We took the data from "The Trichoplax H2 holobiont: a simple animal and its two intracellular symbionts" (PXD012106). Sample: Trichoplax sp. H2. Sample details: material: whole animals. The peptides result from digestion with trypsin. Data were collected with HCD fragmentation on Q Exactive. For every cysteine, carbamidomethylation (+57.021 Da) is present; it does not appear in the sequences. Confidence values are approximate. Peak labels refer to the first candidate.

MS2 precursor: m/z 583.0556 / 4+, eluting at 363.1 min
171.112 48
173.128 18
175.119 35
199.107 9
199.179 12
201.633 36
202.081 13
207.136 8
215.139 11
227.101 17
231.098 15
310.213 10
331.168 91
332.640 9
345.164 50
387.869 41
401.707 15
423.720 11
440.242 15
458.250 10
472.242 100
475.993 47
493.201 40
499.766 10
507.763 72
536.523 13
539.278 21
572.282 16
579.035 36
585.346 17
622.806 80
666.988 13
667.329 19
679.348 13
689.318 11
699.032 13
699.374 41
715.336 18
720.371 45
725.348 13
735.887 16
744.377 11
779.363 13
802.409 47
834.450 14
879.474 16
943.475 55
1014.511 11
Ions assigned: 175.119 [y1] | 585.346 [y5] | 423.720 [y7++] | 943.475 [y8] | 472.242 [y8++] | 1014.511 [y9] | 507.763 [y9++] | 572.282 [y10++] | 622.806 [y11++] | 679.348 [y12++] | 735.887 [y13++] | 720.371 [y19+++] | 171.112 [b2] | 879.474 [y8-CH4SO] | 440.242 [y8-CH4SO++] | 199.107 [PE-CO internal] | 215.139 [LT internal] | 227.101 [PE internal] | 231.098 [TE internal] | 310.213 [PVL internal] | 493.201 [PEEH internal]
First choice: VAPEEHPVLLTEAPM[Oxidation]NPKANR
Estimated probability: 0.99
Formula: C101H165N29O32S | Bonds covered: 10 of 20 | Protein match: Actin (actin, Q7YTV5)